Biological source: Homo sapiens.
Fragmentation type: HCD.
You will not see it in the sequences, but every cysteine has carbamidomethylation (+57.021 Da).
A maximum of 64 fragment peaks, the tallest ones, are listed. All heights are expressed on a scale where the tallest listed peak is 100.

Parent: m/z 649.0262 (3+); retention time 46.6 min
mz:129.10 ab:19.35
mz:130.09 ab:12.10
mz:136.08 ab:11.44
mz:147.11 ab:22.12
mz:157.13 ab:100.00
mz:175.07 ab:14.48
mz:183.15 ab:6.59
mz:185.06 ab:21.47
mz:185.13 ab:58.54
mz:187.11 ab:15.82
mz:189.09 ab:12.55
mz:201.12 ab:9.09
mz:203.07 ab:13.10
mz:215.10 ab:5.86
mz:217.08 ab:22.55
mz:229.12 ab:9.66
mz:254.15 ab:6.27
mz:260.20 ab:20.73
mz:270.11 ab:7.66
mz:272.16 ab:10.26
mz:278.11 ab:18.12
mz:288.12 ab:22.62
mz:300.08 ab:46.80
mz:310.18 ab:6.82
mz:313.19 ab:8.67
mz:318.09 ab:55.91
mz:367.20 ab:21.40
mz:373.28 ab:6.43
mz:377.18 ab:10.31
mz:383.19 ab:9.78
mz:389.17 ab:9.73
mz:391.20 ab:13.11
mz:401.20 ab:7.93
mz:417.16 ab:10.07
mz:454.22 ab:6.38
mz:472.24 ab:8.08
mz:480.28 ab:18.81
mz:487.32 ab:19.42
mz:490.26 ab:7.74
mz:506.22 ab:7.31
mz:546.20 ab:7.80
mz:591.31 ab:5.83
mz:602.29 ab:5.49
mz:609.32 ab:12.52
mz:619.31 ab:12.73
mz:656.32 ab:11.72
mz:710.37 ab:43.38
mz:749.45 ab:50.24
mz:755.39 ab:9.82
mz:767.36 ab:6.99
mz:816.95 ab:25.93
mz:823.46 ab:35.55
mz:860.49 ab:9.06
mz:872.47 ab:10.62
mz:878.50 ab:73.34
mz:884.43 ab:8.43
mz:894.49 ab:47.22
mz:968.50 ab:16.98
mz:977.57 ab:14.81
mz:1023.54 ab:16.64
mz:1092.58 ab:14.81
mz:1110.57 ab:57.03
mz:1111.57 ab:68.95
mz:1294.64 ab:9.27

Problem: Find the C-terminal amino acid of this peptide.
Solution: Lysine, K.

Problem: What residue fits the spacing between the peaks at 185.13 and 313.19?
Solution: Between the peaks lies a gap of 128.06, matching glutamine (Q), for which the residue mass is 128.06.

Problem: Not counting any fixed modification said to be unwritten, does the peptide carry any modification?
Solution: No, none.

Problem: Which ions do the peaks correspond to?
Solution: 129.10: y1-H2O; 130.09: y1-NH3; 136.08: imm(Y); 147.11: y1; 157.13: a2; 185.13: b2; 260.20: y2; 300.08: int(DSD-H2O); 313.19: b3; 318.09: int(DSD); 373.28: y3; 377.18: int(VYN); 391.20: int(YNI); 417.16: int(DSDV); 480.28: y8-H2O++; 487.32: y4; 490.26: int(VYNI); 506.22: int(EVYN); 656.32: int(PLKDSD); 749.45: y6; 816.95: y14++; 860.49: y7-H2O; 872.47: y15-NH3++; 878.50: y7; 968.50: b9; 977.57: y8; 1092.58: y9; 1294.64: y11

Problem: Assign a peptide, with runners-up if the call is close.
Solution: LAQPLKDSDVEVYNIIK (very high, 99%)
Looks chimeric with: ALSEALTELGYK (2+), giving 272.16: b3; 310.18: y2; 367.20: y3; 401.20: b4; 472.24: b5; 609.32: y5; 710.37: y6; 823.46: y7; 894.49: y8; 1023.54: y9; 1110.57: y10